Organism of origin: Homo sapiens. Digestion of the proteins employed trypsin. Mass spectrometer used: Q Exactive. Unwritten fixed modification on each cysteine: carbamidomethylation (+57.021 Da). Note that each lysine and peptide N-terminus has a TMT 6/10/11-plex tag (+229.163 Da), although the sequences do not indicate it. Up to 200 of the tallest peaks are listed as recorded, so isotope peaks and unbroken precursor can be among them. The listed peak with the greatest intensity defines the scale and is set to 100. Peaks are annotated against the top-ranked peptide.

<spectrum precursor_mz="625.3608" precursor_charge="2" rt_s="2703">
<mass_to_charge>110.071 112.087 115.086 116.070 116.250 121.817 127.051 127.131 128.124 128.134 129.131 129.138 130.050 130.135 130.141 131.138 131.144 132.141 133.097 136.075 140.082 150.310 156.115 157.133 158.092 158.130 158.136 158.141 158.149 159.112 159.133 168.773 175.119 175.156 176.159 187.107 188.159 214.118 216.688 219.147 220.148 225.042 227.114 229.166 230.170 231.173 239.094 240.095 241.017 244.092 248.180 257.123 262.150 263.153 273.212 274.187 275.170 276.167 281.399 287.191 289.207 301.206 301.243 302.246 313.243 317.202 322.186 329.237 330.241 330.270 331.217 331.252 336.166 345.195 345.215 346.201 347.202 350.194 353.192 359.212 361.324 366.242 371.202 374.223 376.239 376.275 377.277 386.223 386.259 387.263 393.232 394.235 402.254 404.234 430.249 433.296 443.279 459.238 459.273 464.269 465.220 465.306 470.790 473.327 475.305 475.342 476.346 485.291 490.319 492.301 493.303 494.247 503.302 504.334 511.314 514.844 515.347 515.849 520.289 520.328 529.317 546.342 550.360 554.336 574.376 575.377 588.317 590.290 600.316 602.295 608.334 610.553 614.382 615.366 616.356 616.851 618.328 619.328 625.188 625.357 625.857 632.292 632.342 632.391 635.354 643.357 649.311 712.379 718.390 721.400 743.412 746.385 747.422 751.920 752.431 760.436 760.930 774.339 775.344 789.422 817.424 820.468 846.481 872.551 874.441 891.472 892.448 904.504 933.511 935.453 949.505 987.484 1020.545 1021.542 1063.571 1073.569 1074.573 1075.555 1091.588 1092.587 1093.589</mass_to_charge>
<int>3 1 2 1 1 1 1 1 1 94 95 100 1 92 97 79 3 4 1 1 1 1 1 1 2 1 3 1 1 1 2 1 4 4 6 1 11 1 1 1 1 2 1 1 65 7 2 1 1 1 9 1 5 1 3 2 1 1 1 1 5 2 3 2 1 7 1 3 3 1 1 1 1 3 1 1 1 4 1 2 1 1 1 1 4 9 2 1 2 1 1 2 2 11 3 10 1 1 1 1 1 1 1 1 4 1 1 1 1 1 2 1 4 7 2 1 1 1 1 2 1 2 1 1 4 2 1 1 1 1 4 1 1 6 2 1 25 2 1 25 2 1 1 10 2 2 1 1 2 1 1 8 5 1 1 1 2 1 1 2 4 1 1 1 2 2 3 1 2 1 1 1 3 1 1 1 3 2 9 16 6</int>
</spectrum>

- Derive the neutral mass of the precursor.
  Neutral mass = 2 × (m/z − 1.00728) = 1248.707 Da.

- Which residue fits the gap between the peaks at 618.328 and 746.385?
  Measured gap 128.057 versus residue mass 128.059: a match to glutamine (Q).

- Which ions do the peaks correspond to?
  376.275 y1 +K | 433.296 y2 +G | 504.334 y3 +A | 632.391 y4 +Q | 747.422 y5 +D | 846.481 y6 +V | 933.511 y7 +S | 317.202 b1 +S | 404.234 b2 +S | 503.302 b3 +V | 618.328 b4 +D | 746.385 b5 +Q | 817.424 b6 +A | 874.441 b7 +G | 614.382 y4-H2O | 615.366 y4-NH3 | 386.223 b2-H2O | 485.291 b3-H2O | 600.316 b4-H2O | 289.207 a1 | 376.239 a2 | 475.305 a3 | 718.390 a5 | 616.356 prec-H2O++ | 625.357 prec++ | 257.123 QAG internal | 230.170 intact tag | 127.131 tag reporter | 128.124 tag reporter | 128.134 tag reporter | 129.131 tag reporter | 129.138 tag reporter | 130.135 tag reporter | 130.141 tag reporter | 131.138 tag reporter | 131.144 tag reporter | 132.141 tag reporter iso1 | 231.173 intact tag iso1 | 377.277 y1 iso1 | 619.328 b4 iso1 | 625.857 prec++ iso1

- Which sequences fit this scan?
  SSVDQAGK [99%]

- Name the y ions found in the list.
  y1, y2, y3, y4, y5, y6 and y7.

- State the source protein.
  U3 small nucleolar ribonucleoprotein protein MPP10 (MPHOSPH10, O00566), residues 602 to 609.

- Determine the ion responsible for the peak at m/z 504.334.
  That's y3 at m/z 504.334, in other words the last 3 residues (AGK), charge 1+.

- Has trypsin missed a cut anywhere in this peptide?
  Missed sites: 0.